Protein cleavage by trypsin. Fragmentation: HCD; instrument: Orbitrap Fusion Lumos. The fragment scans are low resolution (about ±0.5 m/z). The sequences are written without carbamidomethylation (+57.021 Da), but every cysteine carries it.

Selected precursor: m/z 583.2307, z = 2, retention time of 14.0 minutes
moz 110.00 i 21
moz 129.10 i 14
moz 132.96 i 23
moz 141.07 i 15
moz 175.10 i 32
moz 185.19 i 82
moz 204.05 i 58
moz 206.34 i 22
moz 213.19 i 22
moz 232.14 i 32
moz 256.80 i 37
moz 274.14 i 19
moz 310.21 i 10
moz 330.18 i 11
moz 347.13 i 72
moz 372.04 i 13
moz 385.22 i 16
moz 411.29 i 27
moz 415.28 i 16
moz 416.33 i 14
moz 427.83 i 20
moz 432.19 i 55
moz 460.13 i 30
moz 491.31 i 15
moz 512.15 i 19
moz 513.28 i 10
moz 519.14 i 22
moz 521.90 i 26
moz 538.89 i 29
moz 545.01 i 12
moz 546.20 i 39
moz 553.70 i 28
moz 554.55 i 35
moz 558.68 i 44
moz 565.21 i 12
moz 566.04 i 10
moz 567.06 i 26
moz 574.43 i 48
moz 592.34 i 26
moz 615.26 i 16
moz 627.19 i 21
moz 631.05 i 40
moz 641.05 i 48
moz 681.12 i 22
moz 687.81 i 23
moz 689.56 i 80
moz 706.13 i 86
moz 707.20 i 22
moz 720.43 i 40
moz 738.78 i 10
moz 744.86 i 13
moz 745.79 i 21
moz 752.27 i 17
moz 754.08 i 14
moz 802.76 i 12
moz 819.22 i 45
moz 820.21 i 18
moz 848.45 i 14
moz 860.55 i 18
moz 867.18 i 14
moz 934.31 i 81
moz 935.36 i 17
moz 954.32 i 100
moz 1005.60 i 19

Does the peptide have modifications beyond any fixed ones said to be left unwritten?
Nope.

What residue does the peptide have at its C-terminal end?
R (arginine).

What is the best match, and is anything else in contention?
CADICNPCR (confidence 0.99)

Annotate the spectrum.
132.96 → a1
175.10 → y1
204.05 → a2
232.14 → b2
347.13 → b3
432.19 → y3
460.13 → b4
546.20 → y4
574.43 → precursor-H2O²⁺
706.13 → y5
707.20 → y5 isotope
819.22 → y6
820.21 → y6 isotope
934.31 → y7
935.36 → y7 isotope

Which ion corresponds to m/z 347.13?
m/z 347.13 is b3: the first 3 residues (CAD), charge 1+.